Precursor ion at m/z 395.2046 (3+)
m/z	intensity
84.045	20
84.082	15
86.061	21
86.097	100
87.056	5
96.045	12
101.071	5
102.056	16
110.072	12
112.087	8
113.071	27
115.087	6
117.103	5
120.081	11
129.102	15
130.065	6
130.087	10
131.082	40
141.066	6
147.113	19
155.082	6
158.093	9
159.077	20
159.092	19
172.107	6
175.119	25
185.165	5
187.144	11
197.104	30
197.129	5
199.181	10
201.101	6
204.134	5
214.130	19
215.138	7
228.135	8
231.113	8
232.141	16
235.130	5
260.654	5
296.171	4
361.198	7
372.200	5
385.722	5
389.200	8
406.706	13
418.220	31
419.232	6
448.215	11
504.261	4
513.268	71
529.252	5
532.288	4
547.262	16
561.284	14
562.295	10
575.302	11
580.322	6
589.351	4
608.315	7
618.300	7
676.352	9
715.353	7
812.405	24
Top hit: GTGRPPAEWGR, 99%
Modified residues: none
Chemical formula: C51H78N18O15
Theoretical neutral mass: 1182.5894 Da
Share of listed intensity explained: 46%
Precursor neutral mass: 1182.592 Da
Annotated peaks: immonium E-18 at 84.05, immonium E at 102.06, immonium R-17 at 112.09, a2 at 131.08, b2-18 at 141.07, y1-17 at 158.09, b2 at 159.08, immonium W at 159.09, y1 at 175.12, y3-17(2+) at 201.10, y2-18 at 214.13, y2 at 232.14, b5(2+) at 235.13, b4 at 372.20, p-18(3+) at 389.20, y7(2+) at 406.71, y3 at 418.22, y9-18(2+) at 504.26, y9(2+) at 513.27, y4-18 at 529.25, y4 at 547.26, y5 at 618.30, y6 at 715.35, y7 at 812.41

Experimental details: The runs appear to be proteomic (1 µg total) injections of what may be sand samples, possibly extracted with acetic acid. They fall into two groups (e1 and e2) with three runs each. The proteins were cleaved with trypsin. Method used for fragmentation: HCD.